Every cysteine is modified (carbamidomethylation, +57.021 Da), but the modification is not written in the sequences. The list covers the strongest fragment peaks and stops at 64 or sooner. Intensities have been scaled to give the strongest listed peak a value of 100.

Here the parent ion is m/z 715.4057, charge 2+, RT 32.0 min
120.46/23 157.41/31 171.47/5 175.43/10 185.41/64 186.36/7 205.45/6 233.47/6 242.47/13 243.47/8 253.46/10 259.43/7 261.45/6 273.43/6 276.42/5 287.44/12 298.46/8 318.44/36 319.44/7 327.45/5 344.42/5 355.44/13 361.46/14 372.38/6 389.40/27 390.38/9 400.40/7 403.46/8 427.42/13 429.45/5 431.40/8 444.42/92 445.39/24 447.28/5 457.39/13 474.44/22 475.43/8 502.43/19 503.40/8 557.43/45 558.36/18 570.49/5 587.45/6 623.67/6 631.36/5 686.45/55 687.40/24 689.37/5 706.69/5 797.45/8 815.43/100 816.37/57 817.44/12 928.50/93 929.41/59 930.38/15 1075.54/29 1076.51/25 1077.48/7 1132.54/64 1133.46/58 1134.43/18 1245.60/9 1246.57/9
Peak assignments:
m/z 175.43: y1+
m/z 276.42: y2+
m/z 444.42: y4+
m/z 557.43: y5+
m/z 686.45: y6+
m/z 815.43: y7+
m/z 928.50: y8+
m/z 1075.54: y9+
m/z 1132.54: y10+
m/z 1245.60: y11+
m/z 623.67: y11++
m/z 185.41: b2+
m/z 298.46: b3+
m/z 355.44: b4+
m/z 502.43: b5+
m/z 427.42: y4-NH3+
m/z 797.45: y7-H2O+
m/z 327.45: a4+
m/z 474.44: a5+
m/z 587.45: a6+
m/z 157.41: a2+ or y1-H2O+
m/z 706.69: prec-H2O++
m/z 445.39: y4+ isotope
m/z 503.40: b5+ isotope
m/z 558.36: y5+ isotope
m/z 687.40: y6+ isotope
m/z 816.37: y7+ isotope
m/z 929.41: y8+ isotope
m/z 1076.51: y9+ isotope
m/z 1246.57: y11+ isotope
ID: LALGFLEELPATR, probability 0.99
Calculated monoisotopic mass: 1428.7977 Da; Precursor mass error: -0.6 ppm; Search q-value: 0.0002; Protein: Integrator complex subunit 5 (omd, Q9VFS6); Protein's organism: Drosophila melanogaster; Residues whose order the peaks leave open: L1-A2, P10-A11

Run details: Organisms in this study: Drosophila melanogaster and Homo sapiens. Proteolytic enzyme: trypsin. The mass spectrometer was Orbitrap Fusion. Expect fragment mass errors of up to 0.5 m/z.